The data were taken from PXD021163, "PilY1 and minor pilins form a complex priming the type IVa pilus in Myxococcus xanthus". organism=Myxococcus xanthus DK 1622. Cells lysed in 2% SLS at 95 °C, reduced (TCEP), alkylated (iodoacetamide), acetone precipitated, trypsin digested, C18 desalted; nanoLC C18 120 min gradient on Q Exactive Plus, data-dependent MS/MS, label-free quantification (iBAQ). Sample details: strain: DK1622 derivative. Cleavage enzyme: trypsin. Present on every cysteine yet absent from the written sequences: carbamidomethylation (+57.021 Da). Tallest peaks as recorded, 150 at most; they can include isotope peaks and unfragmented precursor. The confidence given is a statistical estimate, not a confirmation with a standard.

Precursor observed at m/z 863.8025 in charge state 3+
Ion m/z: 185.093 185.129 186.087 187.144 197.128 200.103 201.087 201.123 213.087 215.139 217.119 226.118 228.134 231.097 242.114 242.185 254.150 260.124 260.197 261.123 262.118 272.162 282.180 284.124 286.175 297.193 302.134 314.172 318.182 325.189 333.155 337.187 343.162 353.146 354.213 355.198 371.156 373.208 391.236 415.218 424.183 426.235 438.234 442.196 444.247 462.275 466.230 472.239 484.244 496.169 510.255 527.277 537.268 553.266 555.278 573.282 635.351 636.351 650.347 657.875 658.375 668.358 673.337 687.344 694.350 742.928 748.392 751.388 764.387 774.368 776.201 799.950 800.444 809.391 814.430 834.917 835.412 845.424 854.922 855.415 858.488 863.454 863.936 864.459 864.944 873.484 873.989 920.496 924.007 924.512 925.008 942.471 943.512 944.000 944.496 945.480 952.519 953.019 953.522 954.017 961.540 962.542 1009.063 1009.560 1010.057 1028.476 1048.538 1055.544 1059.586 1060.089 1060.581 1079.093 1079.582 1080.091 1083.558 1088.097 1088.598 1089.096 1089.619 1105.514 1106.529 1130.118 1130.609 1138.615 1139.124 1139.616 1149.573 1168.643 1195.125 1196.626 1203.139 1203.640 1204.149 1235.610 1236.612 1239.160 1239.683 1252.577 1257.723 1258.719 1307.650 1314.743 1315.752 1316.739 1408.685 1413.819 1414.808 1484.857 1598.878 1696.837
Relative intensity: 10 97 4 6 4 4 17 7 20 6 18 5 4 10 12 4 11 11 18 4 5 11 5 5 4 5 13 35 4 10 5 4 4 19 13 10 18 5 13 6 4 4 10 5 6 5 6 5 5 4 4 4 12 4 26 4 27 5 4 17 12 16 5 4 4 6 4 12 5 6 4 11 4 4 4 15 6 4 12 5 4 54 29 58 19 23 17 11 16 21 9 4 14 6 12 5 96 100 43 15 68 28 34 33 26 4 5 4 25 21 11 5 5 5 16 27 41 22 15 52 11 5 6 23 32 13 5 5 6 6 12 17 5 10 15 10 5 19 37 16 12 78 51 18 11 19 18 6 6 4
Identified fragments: 953.019 -> y19 2+ 13C | 185.129 -> b2 | 952.519 -> y19 2+ | 1314.743 -> y13 | 961.540 -> y9 | 1315.752 -> y13 13C | 953.522 -> y19 2+ 13C2 | 1088.598 -> y22 2+ 13C | 1257.723 -> y12 | 314.172 -> b3 | 1009.063 -> y20 2+ | 1009.560 -> y20 2+ 13C | 1139.124 -> y23 2+ 13C | 962.542 -> y9 13C | 1088.097 -> y22 2+ | 555.278 -> b6-H2O | 1010.057 -> y20 2+ 13C2 | 1059.586 -> y21 2+ | 873.484 -> y17 2+ | 1138.615 -> y23 2+ | 1089.096 -> y22 2+ 13C2 | 1060.089 -> y21 2+ 13C | 924.512 -> y18 2+ 13C | 213.087 -> internal ET-H2O | 1413.819 -> y14 | 260.197 -> y2 | 657.875 -> y13 2+ | 1203.640 -> y24 2+ 13C | 201.087 -> internal AE | 873.989 -> y17 2+ 13C | 668.358 -> b7-H2O | 1258.719 -> y12 13C | 924.007 -> y18 2+ | 954.017 -> y19 2+ 13C3 | 302.134 -> internal AET | 354.213 -> internal GPAK | 391.236 -> y3 | 1139.616 -> y23 2+ 13C2 | 944.496 -> y19-NH3 2+ 13C | 658.375 -> y13 2+ 13C | 1203.139 -> y24 2+ | 242.114 -> internal TGT-H2O | 260.124 -> internal TGT | 254.150 -> internal VGP | 799.950 -> y16 2+ | 272.162 -> internal GTL | 231.097 -> internal ET | 325.189 -> internal AVGP | 925.008 -> y18 2+ 13C2 | 201.123 -> internal LS | 944.000 -> y19-NH3 2+ | 187.144 -> internal TL-CO | 1598.878 -> y16 | 1484.857 -> y15 | 415.218 -> b4 | 444.247 -> a5 | 215.139 -> internal TL | 742.928 -> y15 2+ | 226.118 -> internal GPA | 333.155 -> internal FNA | 297.193 -> internal PAK | 284.124 -> internal AET-H2O | 1204.149 -> y24 2+ 13C2 | 1079.093 -> y22-H2O 2+ | 373.208 -> internal TGTL | 262.118 -> internal FN | 462.275 -> y4 | 472.239 -> b5 | 573.282 -> b6 | 228.134 -> internal AVG | 197.128 -> internal TL-H2O | 186.087 -> internal NA | 800.444 -> y16 2+ 13C | 286.175 -> a3 | 242.185 -> y2-H2O
Call: LAETGTLGTFNAVGPAKPLSTTAMLK - firm, 99%
Formula: C115H193N29O36S
Calculated monoisotopic mass: 2588.3884 Da
Cleavages seen: 17 of 25
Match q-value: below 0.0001
Measured neutral mass: 2588.386 Da